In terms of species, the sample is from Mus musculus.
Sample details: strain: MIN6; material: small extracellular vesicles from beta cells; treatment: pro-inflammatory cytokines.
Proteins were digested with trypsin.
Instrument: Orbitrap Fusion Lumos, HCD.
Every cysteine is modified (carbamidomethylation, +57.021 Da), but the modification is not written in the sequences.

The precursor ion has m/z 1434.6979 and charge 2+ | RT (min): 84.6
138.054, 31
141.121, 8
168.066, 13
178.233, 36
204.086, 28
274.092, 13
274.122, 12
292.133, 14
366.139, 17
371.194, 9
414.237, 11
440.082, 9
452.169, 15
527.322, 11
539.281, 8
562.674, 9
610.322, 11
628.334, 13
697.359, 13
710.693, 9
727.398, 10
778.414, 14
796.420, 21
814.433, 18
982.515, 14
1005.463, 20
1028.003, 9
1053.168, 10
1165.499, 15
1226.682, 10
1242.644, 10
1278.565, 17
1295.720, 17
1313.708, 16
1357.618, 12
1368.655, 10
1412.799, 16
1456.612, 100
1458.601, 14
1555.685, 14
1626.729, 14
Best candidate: VSVQLEASPAFLAVPEKEQETYCIC - fairly confident, 90%
Calculated monoisotopic mass: 2867.3721 Da
Mass error: +3.2 ppm
Bonds covered: 10 of 24
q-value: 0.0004
Measured neutral mass: 2867.381 Da
Cleavage: one end was not made by the enzyme
Residues the ladder does not order: V1-Q4, E6-A7, P9-A10, F11-L12, P15-Y22, I24-C25
What each peak is:
y11: 1456.612
b8-H2O: 796.420
b8: 814.433
b13-H2O: 1295.720
b14: 1412.799
b13: 1313.708
y3: 452.169
b10: 982.515
y2: 292.133
y12: 1555.685
y13: 1626.729
y2-H2O: 274.122
b4: 414.237
b5: 527.322
b7: 727.398
QLE internal: 371.194